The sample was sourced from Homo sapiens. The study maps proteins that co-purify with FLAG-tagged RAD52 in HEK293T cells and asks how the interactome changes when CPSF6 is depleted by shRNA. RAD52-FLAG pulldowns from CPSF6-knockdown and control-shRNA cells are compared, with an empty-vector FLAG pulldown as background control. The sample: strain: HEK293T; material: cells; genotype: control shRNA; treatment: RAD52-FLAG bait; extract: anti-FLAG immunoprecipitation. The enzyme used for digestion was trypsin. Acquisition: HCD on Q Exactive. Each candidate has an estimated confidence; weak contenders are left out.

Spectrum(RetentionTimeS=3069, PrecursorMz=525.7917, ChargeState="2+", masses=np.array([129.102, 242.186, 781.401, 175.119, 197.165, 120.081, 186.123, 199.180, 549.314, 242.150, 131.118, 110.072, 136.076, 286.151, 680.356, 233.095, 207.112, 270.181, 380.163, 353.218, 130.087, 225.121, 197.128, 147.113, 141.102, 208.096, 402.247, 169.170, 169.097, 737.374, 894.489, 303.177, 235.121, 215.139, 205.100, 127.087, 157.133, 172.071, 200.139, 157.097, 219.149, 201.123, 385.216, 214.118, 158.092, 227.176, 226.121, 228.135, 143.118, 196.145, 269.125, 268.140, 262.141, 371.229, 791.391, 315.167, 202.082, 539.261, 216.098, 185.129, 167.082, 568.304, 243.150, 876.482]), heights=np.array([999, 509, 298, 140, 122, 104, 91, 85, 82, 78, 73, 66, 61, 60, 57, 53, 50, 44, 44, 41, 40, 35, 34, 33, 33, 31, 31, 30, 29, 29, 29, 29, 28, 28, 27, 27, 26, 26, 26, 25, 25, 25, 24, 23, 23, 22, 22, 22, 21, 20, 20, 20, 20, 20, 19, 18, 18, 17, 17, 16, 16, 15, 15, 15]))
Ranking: {"[Carbamidomethyl]-VITMFVQR": "probable, 90%"}
Molecular formula: C47H79N13O12S | Intensity explained: 67% | Cleavages seen: 7 of 7 | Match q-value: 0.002 | Protein match: X-ray repair cross-complementing protein 5 (XRCC5, P13010) | Order not fixed by the main ion series: none
Peak assignments: 120.081 (F immonium); 129.102 (a1); 157.097 (b1); 158.092 (y1-NH3); 175.119 (y1); 197.128 (int IT-H2O); 200.139 (int VQ-CO); 205.100 (int TM-CO); 215.139 (int IT); 228.135 (int VQ); 233.095 (int TM); 242.186 (a2); 270.181 (b2); 286.151 (y2-NH3); 303.177 (y2); 353.218 (b3-H2O); 371.229 (b3); 380.163 (int TMF); 385.216 (y3-NH3); 402.247 (y3); 549.314 (y4); 680.356 (y5); 781.401 (y6); 894.489 (y7)